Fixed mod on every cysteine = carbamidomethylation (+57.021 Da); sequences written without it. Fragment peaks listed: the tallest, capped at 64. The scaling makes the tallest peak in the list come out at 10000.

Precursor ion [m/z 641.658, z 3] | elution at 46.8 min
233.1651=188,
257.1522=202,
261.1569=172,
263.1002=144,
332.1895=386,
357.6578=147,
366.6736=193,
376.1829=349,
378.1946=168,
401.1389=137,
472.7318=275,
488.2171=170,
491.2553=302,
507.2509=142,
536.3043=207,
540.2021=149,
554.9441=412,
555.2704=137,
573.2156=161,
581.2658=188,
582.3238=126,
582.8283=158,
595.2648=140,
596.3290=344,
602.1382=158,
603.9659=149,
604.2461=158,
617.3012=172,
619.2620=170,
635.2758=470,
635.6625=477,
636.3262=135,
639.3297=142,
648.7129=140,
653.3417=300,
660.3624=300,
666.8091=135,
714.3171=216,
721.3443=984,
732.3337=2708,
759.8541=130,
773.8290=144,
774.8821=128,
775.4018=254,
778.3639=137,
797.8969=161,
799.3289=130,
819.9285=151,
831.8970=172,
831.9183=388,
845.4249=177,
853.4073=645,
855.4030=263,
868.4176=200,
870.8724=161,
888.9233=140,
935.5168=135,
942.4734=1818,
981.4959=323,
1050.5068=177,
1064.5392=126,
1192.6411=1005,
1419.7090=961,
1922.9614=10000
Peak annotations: y3 (332.1895) | y6 (635.2758) | y7 (732.3337) | y7^2 (366.6736) | y8 (845.4249) | y9 (942.4734) | y15^2 (831.9183) | y15^3 (554.9441) | y16^3 (603.9659) | b2 (261.1569) | b3 (376.1829) | b7 (853.4073) | b8 (981.4959) | b8^2 (491.2553) | b10^2 (596.3290) | b12 (1419.7090) | b16^2 (888.9233) | y7-18 (714.3171) | b11-17^2 (636.3262) | a2 (233.1651) | precursor-18^3 (635.6625) | precursor (1922.9614)
Top hit: LFDKDAYKPLPMGDGQK
Confidence: firm
Bonds covered: 11 of 16
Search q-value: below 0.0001
Stretches of unproven order: K4-Y7, G13-D14, G15-Q16

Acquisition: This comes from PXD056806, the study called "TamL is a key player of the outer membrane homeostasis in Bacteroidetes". Organism: Flavobacterium johnsoniae. Sample details: medium: CYE medium. Proteins were proteolysed with trypsin. The instrument was timsTOF Pro.